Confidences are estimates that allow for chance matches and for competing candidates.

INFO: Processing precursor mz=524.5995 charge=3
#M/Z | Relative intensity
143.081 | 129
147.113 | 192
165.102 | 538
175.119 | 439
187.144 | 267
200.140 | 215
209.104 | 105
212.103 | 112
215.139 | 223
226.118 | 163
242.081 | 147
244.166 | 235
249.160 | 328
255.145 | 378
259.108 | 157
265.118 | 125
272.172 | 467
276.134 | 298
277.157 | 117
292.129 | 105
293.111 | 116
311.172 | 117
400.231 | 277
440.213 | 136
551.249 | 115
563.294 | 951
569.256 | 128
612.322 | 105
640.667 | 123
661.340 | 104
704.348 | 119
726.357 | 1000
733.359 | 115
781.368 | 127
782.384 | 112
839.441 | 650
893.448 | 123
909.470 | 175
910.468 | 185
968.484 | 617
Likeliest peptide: FQEAKELYYQPR [99%]
Mods: none
Calculated monoisotopic mass: 1570.7780 Da
Mass error: -0.8 ppm
Explained intensity: 63%
Cleavages seen: 8 of 11
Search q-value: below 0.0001
From protein: Pregnancy zone protein (LOC100061763, F6REX3)
Observed mass: 1570.777 Da
Peak labels:
m/z 175.119: y_1
m/z 200.140: int(AK)
m/z 226.118: int(QP)
m/z 249.160: int(LY-28)
m/z 255.145: y_2-17
m/z 259.108: b_2-17
m/z 272.172: y_2
m/z 276.134: b_2
m/z 277.157: int(LY)
m/z 292.129: int(YQ)
m/z 400.231: y_3
m/z 563.294: y_4
m/z 704.348: y_11-17^2+
m/z 726.357: y_5
m/z 733.359: b_6
m/z 839.441: y_6
m/z 968.484: y_7

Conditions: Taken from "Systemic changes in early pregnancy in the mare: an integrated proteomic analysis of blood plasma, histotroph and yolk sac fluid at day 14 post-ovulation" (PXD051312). The biological source of the sample is Equus caballus. Proteolysis: trypsin. Dissociation method: HCD.